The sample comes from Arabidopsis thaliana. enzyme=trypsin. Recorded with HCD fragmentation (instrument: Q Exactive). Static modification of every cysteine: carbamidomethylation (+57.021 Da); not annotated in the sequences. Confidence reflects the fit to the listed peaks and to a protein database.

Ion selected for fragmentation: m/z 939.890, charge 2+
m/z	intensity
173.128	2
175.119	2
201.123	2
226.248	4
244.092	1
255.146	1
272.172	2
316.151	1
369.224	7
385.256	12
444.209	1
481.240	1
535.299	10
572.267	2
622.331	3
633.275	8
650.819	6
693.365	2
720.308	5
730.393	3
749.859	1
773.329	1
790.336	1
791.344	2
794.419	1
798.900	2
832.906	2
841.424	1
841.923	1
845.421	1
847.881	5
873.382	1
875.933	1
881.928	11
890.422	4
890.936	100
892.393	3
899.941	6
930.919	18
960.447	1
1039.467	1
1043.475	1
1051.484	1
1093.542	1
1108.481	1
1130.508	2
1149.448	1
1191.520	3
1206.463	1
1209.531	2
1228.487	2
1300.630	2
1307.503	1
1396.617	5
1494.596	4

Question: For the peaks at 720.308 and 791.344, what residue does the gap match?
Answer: The two peaks differ by 71.036; this matches alanine (A), residue mass 71.037.

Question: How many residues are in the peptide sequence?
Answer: Peptide length = 16 residues.

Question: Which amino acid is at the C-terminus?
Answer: R, that is, arginine.

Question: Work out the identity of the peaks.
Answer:
m/z 175.12: y(1)+
m/z 272.17: y(2)+
m/z 369.22: y(3)+
m/z 633.28: y(5)+
m/z 720.31: y(6)+
m/z 791.34: y(7)+
m/z 892.39: y(8)+
m/z 1039.47: y(9)+
m/z 1206.46: y(10)+
m/z 1307.50: y(11)+
m/z 201.12: b(2)+
m/z 316.15: b(3)+
m/z 444.21: b(4)+
m/z 572.27: b(5)+
m/z 255.15: y(2)-NH3+
m/z 535.30: y(5)-H3PO4+
m/z 622.33: y(6)-H3PO4+
m/z 693.37: y(7)-H3PO4+
m/z 773.33: y(7)-H2O+
m/z 794.42: y(8)-H3PO4+
m/z 1108.48: y(10)-H3PO4+
m/z 1209.53: y(11)-H3PO4+
m/z 1228.49: b(11)-H2O+
m/z 173.13: a(2)+

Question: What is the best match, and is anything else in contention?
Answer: SLDQQTS[+79.9663]FTASPS[+79.9663]PPR
Match confidence: 0.95
Alternatives: none found